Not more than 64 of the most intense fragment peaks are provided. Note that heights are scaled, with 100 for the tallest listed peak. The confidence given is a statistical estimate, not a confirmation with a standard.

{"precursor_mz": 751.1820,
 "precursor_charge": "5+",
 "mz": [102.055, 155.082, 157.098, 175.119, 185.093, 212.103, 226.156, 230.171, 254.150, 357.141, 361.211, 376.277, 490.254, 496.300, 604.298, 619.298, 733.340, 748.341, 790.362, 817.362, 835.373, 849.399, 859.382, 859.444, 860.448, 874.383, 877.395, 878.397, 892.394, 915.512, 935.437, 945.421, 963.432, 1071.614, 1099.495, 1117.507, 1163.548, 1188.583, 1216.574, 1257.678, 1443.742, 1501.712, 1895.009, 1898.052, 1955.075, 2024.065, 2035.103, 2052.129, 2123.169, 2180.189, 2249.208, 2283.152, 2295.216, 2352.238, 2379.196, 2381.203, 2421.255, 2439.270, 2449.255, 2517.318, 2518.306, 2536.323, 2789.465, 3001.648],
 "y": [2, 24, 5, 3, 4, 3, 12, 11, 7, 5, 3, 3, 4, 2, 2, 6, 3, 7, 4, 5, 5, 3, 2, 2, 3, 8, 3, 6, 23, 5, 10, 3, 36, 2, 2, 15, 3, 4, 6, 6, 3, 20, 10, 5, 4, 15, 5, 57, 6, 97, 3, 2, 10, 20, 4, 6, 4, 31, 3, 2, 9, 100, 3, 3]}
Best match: (tmt)-MEEESGAPGVPSGN(deam)GAPGPK(tmt)GEGERPAQNEK(tmt)
Estimated confidence: 95%
Next best: nothing close
Modifications: a TMT 6/10/11-plex tag on the N-terminus, deamidation on N14, a TMT 6/10/11-plex tag on K20 and a TMT 6/10/11-plex tag on K31
Elemental formula: C149[13C]12H258N41[15N]3O56S
Species: Homo sapiens
Fragment assignments:
Imm-E: 102.055
internal-PG: 155.082
internal-GV: 157.098
internal-PS: 185.093
intact tag: 230.171
internal-PGV: 254.150
internal-PSGN(deam): 357.141
b1: 361.211
y1: 376.277
b2: 490.254
b3: 619.298
b4: 748.341
b5-18: 817.362
b5: 835.373
b6-18: 874.383
b6: 892.394
y6: 915.512
a7: 935.437
b7-18: 945.421
b7: 963.432
y7: 1071.614
b9-18: 1099.495
b9: 1117.507
a10: 1188.583
b10: 1216.574
y9: 1257.678
y11: 1443.742
y13: 1898.052
y14: 1955.075
y15-17: 2035.103
y15: 2052.129
y16: 2123.169
y17: 2180.189
y18: 2295.216
y19: 2352.238
y20-18: 2421.255
y20: 2439.270
y21-18: 2518.306
y21: 2536.323
y24: 2789.465

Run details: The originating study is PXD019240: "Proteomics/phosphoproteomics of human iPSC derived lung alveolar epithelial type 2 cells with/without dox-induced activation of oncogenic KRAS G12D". Species: Homo sapiens. The sample: strain: iPSC line with NKX2-1 GFP and SFTPC tdTomato reporters; material: iPSC-derived alveolar epithelial type 2 cells; genotype: doxycycline-inducible KRAS G12D in AAVS1; extract: whole proteome; tmt mix: doxycycline vs vehicle. The sample was digested using trypsin. Spectra were acquired on Q Exactive HF-X. Fragment m/z values are singly charged equivalents where a charge could be assigned, and as recorded otherwise.